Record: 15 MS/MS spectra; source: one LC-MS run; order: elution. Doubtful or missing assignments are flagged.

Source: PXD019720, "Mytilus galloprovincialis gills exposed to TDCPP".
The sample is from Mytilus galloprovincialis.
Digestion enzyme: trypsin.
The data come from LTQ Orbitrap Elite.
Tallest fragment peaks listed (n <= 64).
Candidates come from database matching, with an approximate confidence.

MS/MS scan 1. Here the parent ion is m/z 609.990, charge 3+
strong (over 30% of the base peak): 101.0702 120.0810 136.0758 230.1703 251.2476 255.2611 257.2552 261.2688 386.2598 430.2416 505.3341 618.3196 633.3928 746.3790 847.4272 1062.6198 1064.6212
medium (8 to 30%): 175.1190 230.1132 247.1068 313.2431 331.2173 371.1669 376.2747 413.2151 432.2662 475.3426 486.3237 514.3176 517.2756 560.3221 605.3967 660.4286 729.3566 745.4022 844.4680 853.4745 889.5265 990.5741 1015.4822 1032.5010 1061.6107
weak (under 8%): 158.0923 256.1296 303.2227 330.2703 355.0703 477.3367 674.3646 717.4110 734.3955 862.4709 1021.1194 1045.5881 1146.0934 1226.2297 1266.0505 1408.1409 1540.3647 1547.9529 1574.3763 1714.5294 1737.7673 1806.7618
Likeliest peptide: FK[TMT6plex]QYGQTQTSPASR
Chance of being right: 0.99
Other candidates: none close
Theoretical neutral mass: 1826.9478 Da
Annotation:
  175.1190 y1 +R
  430.2416 y4 +PAS
  517.2756 y5 +S
  618.3196 y6 +T
  746.3790 y7 +Q
  847.4272 y8 +T
  1032.5010 y10 +GQ
  505.3341 b2 +FK[TMT6plex]
  633.3928 b3 +Q
  853.4745 b5 +YG
  158.0923 y1-NH3
  413.2151 y4-NH3
  729.3566 y7-NH3
  1015.4822 y10-NH3
  477.3367 a2
  605.3967 a3
  256.1296 int. SPA
  101.0702 immonium Q
  120.0810 immonium F
  136.0758 immonium Y
  230.1703 cleaved tag

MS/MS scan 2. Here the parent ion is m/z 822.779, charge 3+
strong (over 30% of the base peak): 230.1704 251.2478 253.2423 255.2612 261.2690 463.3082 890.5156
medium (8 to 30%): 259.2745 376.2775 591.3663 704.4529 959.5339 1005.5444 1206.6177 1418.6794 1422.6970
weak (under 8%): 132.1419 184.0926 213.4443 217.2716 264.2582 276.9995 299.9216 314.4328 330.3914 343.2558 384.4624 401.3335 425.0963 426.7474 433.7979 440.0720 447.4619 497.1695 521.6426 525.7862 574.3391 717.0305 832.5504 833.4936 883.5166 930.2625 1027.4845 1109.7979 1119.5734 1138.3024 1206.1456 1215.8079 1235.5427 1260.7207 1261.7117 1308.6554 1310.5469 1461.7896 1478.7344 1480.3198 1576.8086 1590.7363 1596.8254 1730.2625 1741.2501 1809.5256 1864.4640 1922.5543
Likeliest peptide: [TMT6plex]-LK[TMT6plex]C[Carbamidomethyl]QSGQSNN[Deamidated]GELQSK[TMT6plex]
Chance of being right: 0.99
Other candidates: none close
Theoretical neutral mass: 2465.3153 Da
Annotation:
  376.2775 y1 +K[TMT6plex]
  463.3082 y2 +S
  591.3663 y3 +Q
  704.4529 y4 +L
  833.4936 y5 +E
  890.5156 y6 +G
  1005.5444 y7 +N[Deamidated]
  1119.5734 y8 +N
  1206.6177 y9 +S
  1478.7344 y12 +SGQ
  343.2558 b1 +[TMT6plex]-L
  1260.7207 b7
  1461.7896 b9 +SN
  1576.8086 b10 +N[Deamidated]
  574.3391 y3-NH3
  832.5504 a3
  230.1704 cleaved tag

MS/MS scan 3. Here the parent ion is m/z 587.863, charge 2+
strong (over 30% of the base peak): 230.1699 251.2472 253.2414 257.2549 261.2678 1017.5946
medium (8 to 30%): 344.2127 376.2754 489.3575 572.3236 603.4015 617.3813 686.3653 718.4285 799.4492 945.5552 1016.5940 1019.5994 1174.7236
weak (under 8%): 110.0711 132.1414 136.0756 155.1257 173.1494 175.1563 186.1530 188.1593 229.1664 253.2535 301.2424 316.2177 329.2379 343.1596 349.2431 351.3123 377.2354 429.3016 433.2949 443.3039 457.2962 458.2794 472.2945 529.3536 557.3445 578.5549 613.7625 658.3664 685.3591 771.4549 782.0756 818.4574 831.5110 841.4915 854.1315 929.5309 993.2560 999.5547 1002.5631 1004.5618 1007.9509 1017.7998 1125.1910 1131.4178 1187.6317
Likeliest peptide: [TMT6plex]-VEVPSGK[TMT6plex] at M+1
Chance of being right: 0.40
Other candidates: none close
Annotation:
  376.2754 y1 +K[TMT6plex]
  433.2949 y2 +G
  617.3813 y4 +PS
  329.2379 b1 +[TMT6plex]-V
  458.2794 b2 +E
  557.3445 b3 +V
  301.2424 a1
  529.3536 a3
  230.1699 cleaved tag

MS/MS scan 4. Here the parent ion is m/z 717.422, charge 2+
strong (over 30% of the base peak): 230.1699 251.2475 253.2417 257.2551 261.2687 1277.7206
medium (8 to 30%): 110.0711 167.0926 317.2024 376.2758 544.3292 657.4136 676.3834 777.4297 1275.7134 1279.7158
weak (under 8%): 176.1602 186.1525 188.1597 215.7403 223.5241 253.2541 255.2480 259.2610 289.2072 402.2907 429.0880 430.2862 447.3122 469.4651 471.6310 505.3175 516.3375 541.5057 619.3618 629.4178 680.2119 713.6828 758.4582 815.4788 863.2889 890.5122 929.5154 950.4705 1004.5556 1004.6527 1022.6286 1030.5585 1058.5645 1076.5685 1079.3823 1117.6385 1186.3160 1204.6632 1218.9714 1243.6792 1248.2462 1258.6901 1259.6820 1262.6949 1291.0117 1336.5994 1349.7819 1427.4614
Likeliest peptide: [TMT6plex]-SLNLTGNEK[TMT6plex]
Chance of being right: 0.99
Other candidates: none close
Theoretical neutral mass: 1432.8291 Da
Annotation:
  376.2758 y1 +K[TMT6plex]
  505.3175 y2 +E
  619.3618 y3 +N
  676.3834 y4 +G
  777.4297 y5 +T
  890.5122 y6 +L
  1004.5556 y7 +N
  1117.6385 y8 +L
  317.2024 b1 +[TMT6plex]-S
  430.2862 b2 +L
  544.3292 b3 +N
  657.4136 b4 +L
  758.4582 b5 +T
  815.4788 b6 +G
  929.5154 b7 +N
  1058.5645 b8 +E
  289.2072 a1
  402.2907 a2
  516.3375 a3
  629.4178 a4
  230.1699 cleaved tag

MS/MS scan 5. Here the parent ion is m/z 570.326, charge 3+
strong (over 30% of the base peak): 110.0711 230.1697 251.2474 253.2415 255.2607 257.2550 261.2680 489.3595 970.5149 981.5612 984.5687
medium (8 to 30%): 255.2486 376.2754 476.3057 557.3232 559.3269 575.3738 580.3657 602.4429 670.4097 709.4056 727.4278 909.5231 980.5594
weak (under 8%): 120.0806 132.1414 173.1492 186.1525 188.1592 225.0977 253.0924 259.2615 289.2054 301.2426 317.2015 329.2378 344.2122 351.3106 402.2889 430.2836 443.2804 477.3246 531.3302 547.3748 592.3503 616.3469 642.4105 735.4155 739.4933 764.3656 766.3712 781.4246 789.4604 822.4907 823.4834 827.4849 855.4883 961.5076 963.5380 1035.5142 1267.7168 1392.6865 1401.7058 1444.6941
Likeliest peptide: [TMT6plex]-VFVVN[Deamidated]GDRDTK[TMT6plex]
Chance of being right: 0.90
Other candidates: none close
Theoretical neutral mass: 1707.9561 Da
Annotation:
  376.2754 y1 +K[TMT6plex]
  477.3246 y2 +T
  592.3503 y3 +D
  1035.5142 y7
  329.2378 b1 +[TMT6plex]-V
  476.3057 b2 +F
  575.3738 b3 +V
  789.4604 b5 +VN[Deamidated]
  961.5076 b7 +GD
  301.2426 a1
  547.3748 a3
  120.0806 immonium F
  230.1697 cleaved tag

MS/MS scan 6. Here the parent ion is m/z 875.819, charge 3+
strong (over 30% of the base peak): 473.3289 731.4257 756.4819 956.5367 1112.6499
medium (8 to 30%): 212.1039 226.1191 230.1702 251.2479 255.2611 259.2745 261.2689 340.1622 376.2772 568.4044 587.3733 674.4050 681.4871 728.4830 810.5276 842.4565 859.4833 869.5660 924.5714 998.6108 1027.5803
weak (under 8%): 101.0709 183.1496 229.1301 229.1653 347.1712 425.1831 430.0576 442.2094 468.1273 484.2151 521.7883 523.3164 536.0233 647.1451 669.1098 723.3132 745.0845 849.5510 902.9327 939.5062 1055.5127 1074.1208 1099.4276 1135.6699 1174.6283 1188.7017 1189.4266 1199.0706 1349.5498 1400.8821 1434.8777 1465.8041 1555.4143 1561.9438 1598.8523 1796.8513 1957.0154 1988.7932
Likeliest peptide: STPIK[TMT6plex]IENPNQFAPQGSNPK[TMT6plex]
Chance of being right: 0.99
Other candidates: none close
Theoretical neutral mass: 2624.4328 Da
Annotation:
  376.2772 y1 +K[TMT6plex]
  473.3289 y2 +P
  587.3733 y3 +N
  674.4050 y4 +S
  731.4257 y5 +G
  859.4833 y6 +Q
  956.5367 y7 +P
  1027.5803 y8 +A
  756.4819 b5
  869.5660 b6 +I
  998.6108 b7 +E
  1112.6499 b8 +N
  842.4565 y6-NH3
  939.5062 y7-NH3
  728.4830 a5
  212.1039 int. NP
  226.1191 int. PQ
  340.1622 int. PNQ
  347.1712 int. QFA
  484.2151 int. PQGSN
  568.4044 int. PIK[TMT6plex]
  681.4871 int. PIK[TMT6plex]I
  810.5276 int. PIK[TMT6plex]IE
  924.5714 int. PIK[TMT6plex]IEN
  101.0709 immonium Q
  230.1702 cleaved tag

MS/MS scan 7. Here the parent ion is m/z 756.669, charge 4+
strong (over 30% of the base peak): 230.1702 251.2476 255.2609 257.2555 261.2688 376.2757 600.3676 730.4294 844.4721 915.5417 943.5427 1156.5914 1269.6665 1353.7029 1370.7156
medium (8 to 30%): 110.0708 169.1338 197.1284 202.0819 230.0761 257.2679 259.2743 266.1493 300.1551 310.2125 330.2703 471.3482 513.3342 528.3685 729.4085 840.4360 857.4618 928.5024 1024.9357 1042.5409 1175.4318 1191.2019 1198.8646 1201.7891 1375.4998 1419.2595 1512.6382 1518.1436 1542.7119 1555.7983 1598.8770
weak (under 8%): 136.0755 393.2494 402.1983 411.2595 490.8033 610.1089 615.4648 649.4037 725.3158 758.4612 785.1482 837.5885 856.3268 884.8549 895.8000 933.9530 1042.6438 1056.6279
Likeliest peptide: K[TMT6plex]LGSDNVISNSPVLTINNAQESHK[TMT6plex]
Chance of being right: 0.99
Other candidates: none close
Theoretical neutral mass: 3022.6453 Da
Annotation:
  376.2757 y1 +K[TMT6plex]
  513.3342 y2 +H
  600.3676 y3 +S
  729.4085 y4 +E
  857.4618 y5 +Q
  928.5024 y6 +A
  1042.5409 y7 +N
  1156.5914 y8 +N
  1269.6665 y9 +I
  1370.7156 y10 +T
  471.3482 b2 +K[TMT6plex]L
  528.3685 b3 +G
  730.4294 b5 +SD
  844.4721 b6 +N
  943.5427 b7 +V
  1056.6279 b8 +I
  840.4360 y5-NH3
  1353.7029 y10-NH3
  330.2703 a1
  915.5417 a7
  169.1338 int. PV-CO
  197.1284 int. PV
  202.0819 int. SN
  230.0761 int. DN
  310.2125 int. PVL
  402.1983 int. ISNS
  411.2595 int. PVLT
  110.0708 immonium H
  230.1702 cleaved tag

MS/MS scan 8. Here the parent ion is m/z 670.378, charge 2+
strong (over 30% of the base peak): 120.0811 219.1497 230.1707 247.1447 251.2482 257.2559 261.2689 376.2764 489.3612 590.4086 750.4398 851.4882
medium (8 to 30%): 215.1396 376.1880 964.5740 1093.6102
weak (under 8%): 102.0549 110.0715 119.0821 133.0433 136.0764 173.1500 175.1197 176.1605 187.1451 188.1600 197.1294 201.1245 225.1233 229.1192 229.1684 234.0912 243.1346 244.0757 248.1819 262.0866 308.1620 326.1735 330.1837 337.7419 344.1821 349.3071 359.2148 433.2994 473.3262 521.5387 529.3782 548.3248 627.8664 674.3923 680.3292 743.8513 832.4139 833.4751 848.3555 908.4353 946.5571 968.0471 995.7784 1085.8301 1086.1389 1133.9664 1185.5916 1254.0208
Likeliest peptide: FVELTC[Carbamidomethyl]TIK[TMT6plex]
Chance of being right: 0.99
Other candidates: none close
Theoretical neutral mass: 1338.7420 Da
Annotation:
  376.2764 y1 +K[TMT6plex]
  489.3612 y2 +I
  590.4086 y3 +T
  750.4398 y4 +C[Carbamidomethyl]
  851.4882 y5 +T
  964.5740 y6 +L
  1093.6102 y7 +E
  247.1447 b2 +FV
  376.1880 b3 +E
  833.4751 y5-H2O
  946.5571 y6-H2O
  219.1497 a2
  187.1451 int. LT-CO
  197.1294 int. LT-H2O
  201.1245 int. VE-CO
  215.1396 int. LT
  225.1233 int. EL-H2O
  229.1192 int. VE
  234.0912 int. TC[Carbamidomethyl]-CO
  243.1346 int. EL
  244.0757 int. TC[Carbamidomethyl]-H2O
  262.0866 int. TC[Carbamidomethyl]
  326.1735 int. ELT-H2O
  344.1821 int. ELT
  102.0549 immonium E
  120.0811 immonium F
  133.0433 immonium C(cam)
  230.1707 cleaved tag

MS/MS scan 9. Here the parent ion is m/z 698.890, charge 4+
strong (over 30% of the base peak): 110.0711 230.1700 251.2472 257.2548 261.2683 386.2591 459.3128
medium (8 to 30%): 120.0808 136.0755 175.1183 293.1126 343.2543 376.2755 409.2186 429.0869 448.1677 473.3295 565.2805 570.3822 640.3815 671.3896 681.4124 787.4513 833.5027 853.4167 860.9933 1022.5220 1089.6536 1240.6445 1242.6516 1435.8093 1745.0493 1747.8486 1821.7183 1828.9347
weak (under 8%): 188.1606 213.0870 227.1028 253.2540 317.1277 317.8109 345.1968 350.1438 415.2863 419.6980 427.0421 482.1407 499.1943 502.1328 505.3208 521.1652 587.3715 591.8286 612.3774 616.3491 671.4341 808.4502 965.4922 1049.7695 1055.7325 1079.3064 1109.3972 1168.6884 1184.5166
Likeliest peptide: TK[TMT6plex]PDHTYEIVK[TMT6plex]GLTINDFSR
Chance of being right: 0.90
Other candidates: none close
Theoretical neutral mass: 2791.5274 Da
Annotation:
  175.1183 y1 +R
  409.2186 y3 +FS
  965.4922 y8
  1022.5220 y9 +G
  860.9933 y13 2+
  459.3128 b2 +TK[TMT6plex]
  671.3896 b4 +PD
  808.4502 b5 +H
  350.1438 int. PDH
  110.0711 immonium H
  120.0808 immonium F
  136.0755 immonium Y
  230.1700 cleaved tag

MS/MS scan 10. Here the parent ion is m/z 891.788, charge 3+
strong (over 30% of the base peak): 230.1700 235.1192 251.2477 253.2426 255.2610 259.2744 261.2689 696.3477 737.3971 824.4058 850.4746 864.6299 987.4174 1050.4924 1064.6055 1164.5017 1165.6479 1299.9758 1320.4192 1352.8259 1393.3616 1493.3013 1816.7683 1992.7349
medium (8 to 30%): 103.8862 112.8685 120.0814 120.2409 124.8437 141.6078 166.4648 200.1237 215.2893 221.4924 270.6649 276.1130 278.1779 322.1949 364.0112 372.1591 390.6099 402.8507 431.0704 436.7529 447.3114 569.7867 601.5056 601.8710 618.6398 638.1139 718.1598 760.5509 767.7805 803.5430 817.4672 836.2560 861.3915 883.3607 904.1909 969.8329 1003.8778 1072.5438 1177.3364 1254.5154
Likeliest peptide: LANPHYQPEMQAQTTLINFTVTR
Chance of being right: 0.90
Other candidates: none close
Theoretical neutral mass: 2672.3381 Da
Annotation:
  737.3971 y6
  850.4746 y7 +I
  1064.6055 y9 +TL
  1165.6479 y10 +T
  696.3477 b6
  824.4058 b7 +Q
  1050.4924 b9 +PE
  1164.5017 b10-NH3
  120.0814 immonium F

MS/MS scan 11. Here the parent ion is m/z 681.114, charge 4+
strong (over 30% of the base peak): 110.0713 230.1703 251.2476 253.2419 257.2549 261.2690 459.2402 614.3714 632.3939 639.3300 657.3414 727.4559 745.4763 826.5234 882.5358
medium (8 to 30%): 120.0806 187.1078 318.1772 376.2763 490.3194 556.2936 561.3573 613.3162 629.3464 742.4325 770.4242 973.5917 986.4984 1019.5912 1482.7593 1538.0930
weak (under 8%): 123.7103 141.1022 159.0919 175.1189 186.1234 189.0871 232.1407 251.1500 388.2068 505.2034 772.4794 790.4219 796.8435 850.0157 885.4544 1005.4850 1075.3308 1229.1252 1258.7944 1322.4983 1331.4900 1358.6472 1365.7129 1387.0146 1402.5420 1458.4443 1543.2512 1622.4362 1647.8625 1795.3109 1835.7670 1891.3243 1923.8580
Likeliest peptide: [TMT6plex]-GGDPTITDVN[Deamidated]GFNALHHLAANK[TMT6plex]
Chance of being right: 0.75
Other candidates: [TMT6plex]-GGDPTITDVNGFN[Deamidated]ALHHLAANK[TMT6plex] (confidence 0.10)
Annotation (top candidate):
  376.2763 y1 +K[TMT6plex]
  490.3194 y2 +N
  561.3573 y3 +A
  632.3939 y4 +A
  745.4763 y5 +L
  882.5358 y6 +H
  1019.5912 y7 +H
  459.2402 b3 +[TMT6plex]-GGD
  556.2936 b4 +P
  657.3414 b5 +T
  770.4242 b6 +I
  986.4984 b8 +TD
  639.3300 b5-H2O
  629.3464 a5
  742.4325 a6
  251.1500 int. LH
  388.2068 int. LHH
  110.0713 immonium H
  120.0806 immonium F
  230.1703 cleaved tag

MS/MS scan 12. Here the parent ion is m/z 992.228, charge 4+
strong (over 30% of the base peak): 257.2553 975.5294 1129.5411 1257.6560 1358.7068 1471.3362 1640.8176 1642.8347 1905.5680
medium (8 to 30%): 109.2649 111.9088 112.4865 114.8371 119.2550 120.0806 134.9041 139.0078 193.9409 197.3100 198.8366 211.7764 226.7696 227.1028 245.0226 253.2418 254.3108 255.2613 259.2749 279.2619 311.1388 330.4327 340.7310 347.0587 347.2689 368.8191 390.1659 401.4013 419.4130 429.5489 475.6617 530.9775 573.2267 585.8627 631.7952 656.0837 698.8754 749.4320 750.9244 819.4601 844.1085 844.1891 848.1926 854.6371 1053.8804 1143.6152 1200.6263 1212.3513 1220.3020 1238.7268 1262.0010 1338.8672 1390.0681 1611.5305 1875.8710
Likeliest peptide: [TMT6plex]-RGPIGPSGPP[Oxidation]GYC[Carbamidomethyl]EFC[Carbamidomethyl]NFAP[Oxidation]GQTGGPAPEYIQLGR
Chance of being right: 0.10
Other candidates: [TMT6plex]-RGP[Oxidation]IGPSGPP[Oxidation]GYC[Carbamidomethyl]EFC[Carbamidomethyl]NFAPGQTGGPAPEYIQLGR (confidence 0.05); [TMT6plex]-RGPIGP[Oxidation]SGPP[Oxidation]GYC[Carbamidomethyl]EFC[Carbamidomethyl]NFAPGQTGGPAPEYIQLGR (confidence 0.05); [TMT6plex]-RGPIGPSGP[Oxidation]P[Oxidation]GYC[Carbamidomethyl]EFC[Carbamidomethyl]NFAPGQTGGPAPEYIQLGR (confidence 0.05)
Annotation (top candidate):
  749.4320 y6
  975.5294 y8 +PE
  1143.6152 y10 +PA
  1200.6263 y11 +G
  1257.6560 y12 +G
  1358.7068 y13 +T
  390.1659 int. PEY
  120.0806 immonium F

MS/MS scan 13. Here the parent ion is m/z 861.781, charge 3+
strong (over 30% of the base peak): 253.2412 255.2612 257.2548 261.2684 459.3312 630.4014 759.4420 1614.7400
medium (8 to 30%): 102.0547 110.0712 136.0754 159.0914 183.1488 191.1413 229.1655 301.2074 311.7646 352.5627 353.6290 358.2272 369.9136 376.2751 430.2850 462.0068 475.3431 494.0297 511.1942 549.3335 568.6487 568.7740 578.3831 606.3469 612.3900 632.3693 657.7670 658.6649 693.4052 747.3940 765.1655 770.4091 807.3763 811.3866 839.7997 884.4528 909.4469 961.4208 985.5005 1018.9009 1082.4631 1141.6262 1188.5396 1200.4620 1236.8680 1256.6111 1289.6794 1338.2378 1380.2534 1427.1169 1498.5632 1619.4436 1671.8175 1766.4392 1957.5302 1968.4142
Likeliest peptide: [TMT6plex]-LSVTEPIN[Deamidated]GWGDVTHDSIGTVR
Chance of being right: 0.90
Other candidates: none close
Theoretical neutral mass: 2582.3179 Da
Annotation:
  632.3693 y6
  747.3940 y7 +D
  884.4528 y8 +H
  985.5005 y9 +T
  1256.6111 y12 +GDV
  1614.7400 y15 +N[Deamidated]GW
  430.2850 b2 +[TMT6plex]-LS
  630.4014 b4 +VT
  759.4420 b5 +E
  1141.6262 b9
  612.3900 b4-H2O
  102.0547 immonium E
  110.0712 immonium H
  159.0914 immonium W

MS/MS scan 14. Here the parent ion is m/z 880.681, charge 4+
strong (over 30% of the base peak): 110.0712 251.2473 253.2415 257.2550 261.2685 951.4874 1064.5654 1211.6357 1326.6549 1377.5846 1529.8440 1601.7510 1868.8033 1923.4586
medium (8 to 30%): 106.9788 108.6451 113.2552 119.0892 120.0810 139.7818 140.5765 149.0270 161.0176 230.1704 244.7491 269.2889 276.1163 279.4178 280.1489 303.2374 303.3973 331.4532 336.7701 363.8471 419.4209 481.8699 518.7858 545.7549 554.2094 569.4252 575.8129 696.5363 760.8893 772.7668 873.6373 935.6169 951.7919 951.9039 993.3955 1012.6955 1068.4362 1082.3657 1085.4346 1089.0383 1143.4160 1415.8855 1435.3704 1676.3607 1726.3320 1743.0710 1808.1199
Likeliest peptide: [TMT6plex]-SIK[TMT6plex]VEC[Carbamidomethyl]YDWDADGGHDFIGEFQTTLR at M+2
Chance of being right: 0.60
Other candidates: none close
Annotation:
  951.4874 y8
  1064.5654 y9 +I
  1211.6357 y10 +F
  1326.6549 y11 +D
  760.8893 y13 2+ +GH
  110.0712 immonium H
  120.0810 immonium F
  230.1704 cleaved tag

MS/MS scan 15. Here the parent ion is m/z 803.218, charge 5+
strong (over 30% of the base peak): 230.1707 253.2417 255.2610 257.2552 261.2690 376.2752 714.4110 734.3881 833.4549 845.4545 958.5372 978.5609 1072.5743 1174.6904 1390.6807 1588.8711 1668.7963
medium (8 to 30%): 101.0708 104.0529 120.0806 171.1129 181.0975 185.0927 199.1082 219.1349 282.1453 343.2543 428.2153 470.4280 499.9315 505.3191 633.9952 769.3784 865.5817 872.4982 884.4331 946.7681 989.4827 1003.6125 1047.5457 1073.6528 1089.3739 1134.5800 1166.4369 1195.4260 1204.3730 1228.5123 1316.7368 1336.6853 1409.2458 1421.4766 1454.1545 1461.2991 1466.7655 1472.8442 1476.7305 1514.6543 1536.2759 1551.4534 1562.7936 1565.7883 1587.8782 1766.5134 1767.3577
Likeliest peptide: [TMT6plex]-EFK[TMT6plex]DC[Carbamidomethyl]HDFMVVPTTQMN[Deamidated]GLQTAIDELRK[TMT6plex]
Chance of being right: 0.85
Other candidates: none close
Theoretical neutral mass: 4011.0513 Da
Annotation:
  376.2752 y1 +K[TMT6plex]
  1073.6528 y7
  1174.6904 y8 +T
  1472.8442 y11 +GLQ
  1587.8782 y12 +N[Deamidated]
  978.5609 b4
  1390.6807 b7 +C[Carbamidomethyl]HD
  769.3784 b8 2+ +F
  1668.7963 b9 +M
  884.4331 b10 2+ +V
  872.4982 y5-NH3
  428.2153 int. PTTQ
  101.0708 immonium Q
  104.0529 immonium M
  120.0806 immonium F
  230.1707 cleaved tag
  1588.8711 y12 M+1